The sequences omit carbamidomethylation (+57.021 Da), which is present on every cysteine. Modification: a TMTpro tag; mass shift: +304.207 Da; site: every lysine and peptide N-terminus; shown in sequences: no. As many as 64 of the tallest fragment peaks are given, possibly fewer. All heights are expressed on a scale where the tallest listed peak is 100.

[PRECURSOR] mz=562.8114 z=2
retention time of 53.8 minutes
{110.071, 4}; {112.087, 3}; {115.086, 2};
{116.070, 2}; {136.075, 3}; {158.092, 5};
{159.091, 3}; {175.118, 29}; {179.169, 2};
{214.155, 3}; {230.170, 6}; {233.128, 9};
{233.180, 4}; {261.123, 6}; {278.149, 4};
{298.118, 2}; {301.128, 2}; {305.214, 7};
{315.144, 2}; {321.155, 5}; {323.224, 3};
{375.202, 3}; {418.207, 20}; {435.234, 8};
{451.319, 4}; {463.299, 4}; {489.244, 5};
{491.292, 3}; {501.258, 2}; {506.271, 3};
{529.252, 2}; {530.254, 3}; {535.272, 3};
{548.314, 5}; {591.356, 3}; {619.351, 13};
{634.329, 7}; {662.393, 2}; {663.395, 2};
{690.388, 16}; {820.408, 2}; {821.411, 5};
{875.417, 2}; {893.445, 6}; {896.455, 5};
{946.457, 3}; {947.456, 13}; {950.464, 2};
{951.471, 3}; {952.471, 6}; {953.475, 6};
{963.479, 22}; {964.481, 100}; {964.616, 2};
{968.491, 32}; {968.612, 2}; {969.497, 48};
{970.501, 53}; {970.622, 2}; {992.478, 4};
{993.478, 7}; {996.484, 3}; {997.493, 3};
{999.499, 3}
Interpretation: WGAAPYR [95%]
Chemical formula: C47[13C]7H78N12[15N]2O12; Calculated mass: 1123.6099 Da; Precursor mass error: -1.5 ppm; Cleavages seen: 5 of 6; From protein: N-acetylmuramoyl-L-alanine amidase (PGLYRP2, Q96PD5); Protein positions: 388-394; Protein's organism: Homo sapiens; Observed mass: 1123.608 Da
Assigned peaks:
- 175.118: y1
- 435.234: y3
- 506.271: y4
- 634.329: y6
- 491.292: b1
- 548.314: b2
- 619.351: b3
- 690.388: b4
- 158.092: y1-NH3
- 321.155: y2-NH3
- 418.207: y3-NH3
- 489.244: y4-NH3
- 463.299: a1
- 591.356: a3
- 662.393: a4
- 112.087: imm R-NH3
- 136.075: imm Y
- 159.091: imm W
- 305.214: tag ion

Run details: The sample analysed here came from Homo sapiens. The proteins had been digested by trypsin. Spectra were recorded on Orbitrap Exploris 480 using HCD fragmentation.